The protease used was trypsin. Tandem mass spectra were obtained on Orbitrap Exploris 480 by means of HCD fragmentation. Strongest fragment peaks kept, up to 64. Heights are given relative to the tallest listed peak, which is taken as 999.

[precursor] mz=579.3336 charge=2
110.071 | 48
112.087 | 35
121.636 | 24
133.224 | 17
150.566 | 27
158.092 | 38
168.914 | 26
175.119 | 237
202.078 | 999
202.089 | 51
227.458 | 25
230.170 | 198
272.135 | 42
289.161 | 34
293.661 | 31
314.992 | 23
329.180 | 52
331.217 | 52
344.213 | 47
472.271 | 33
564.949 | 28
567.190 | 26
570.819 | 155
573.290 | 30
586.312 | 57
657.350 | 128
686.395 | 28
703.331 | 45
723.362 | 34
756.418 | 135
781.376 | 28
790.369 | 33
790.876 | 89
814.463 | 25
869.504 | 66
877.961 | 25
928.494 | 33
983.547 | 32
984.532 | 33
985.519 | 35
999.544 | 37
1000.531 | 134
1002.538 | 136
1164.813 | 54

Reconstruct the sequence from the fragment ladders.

Precursor: m/z 579.3336; charge: 2+; neutral mass: 1156.653 Da.

Beginning at water plus a proton (19.018), read the y ions from the C-terminus:
y1 175.119: +156.101 = R
y2 289.161: +114.042 = N
y 686.395: +397.234 = unidentified residues
Delta (MH+ - last y): 471.26 = a gap that may be N + Q, after taking off the terminal +229.16 (this step gives no order)

Here is the b series, read from the N-terminus and starting from a proton (1.007):
b1 344.213: +343.206 = N with the terminal +229.16
b2 472.271: +128.058 = Q
b3 586.312: +114.041 = N
b4 657.350: +71.038 = A
b5 756.418: +99.068 = V
b6 869.504: +113.086 = L/I
b7 983.547: +114.043 = N
What is left from the last b ion to MH+ less water: 156.10 = R

The peptide in the match is [TMT6plex]-NQNAVINR, at 1156.652 Da by calculation. The mass differences alone cannot distinguish L from I.

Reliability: 99%
Annotation:
112.09,imm(R-NH3)
158.09,y1-NH3+
175.12,y1+
230.17,tag ion
272.14,y2-NH3+
289.16,y2+
344.21,b1+
472.27,b2+
570.82,p-NH3++
586.31,b3+
657.35,b4+
686.40,y6+
756.42,b5+
869.50,b6+
983.55,b7+